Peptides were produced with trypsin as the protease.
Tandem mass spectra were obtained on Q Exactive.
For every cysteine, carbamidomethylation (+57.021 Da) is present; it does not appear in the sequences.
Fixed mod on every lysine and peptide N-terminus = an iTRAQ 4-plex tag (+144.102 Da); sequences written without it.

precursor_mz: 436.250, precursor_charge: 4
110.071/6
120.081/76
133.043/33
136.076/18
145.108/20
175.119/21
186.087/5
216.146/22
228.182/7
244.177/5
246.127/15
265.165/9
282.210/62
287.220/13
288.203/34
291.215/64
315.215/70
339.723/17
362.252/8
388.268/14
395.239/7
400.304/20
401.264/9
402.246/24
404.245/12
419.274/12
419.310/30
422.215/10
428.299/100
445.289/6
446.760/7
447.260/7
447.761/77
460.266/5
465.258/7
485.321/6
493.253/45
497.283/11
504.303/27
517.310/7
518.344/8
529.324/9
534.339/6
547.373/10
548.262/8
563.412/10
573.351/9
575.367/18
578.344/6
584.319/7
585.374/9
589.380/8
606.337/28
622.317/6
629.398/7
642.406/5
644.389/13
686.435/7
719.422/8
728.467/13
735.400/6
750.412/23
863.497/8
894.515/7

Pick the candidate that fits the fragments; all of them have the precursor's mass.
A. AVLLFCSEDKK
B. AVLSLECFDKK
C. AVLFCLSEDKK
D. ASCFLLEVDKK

Option C, AVLFCLSEDKK. Tally of matched b and y ions: 10 for A, 7 for B, 14 for C and 5 for D.

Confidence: almost certain
What each peak is: 120.081 (immonium F) | 133.043 (immonium C(cam)) | 145.108 (intact tag) | 216.146 (b1) | 282.210 (y2++) | 287.220 (a2) | 291.215 (y1) | 315.215 (b2) | 339.723 (y3++) | 395.239 (y4-H2O++) | 400.304 (a3) | 404.245 (y4++) | 428.299 (b3) | 447.761 (y5++) | 504.303 (y6++) | 547.373 (a4) | 563.412 (y2) | 575.367 (b4) | 584.319 (y7++) | 735.400 (b5) | 894.515 (y5)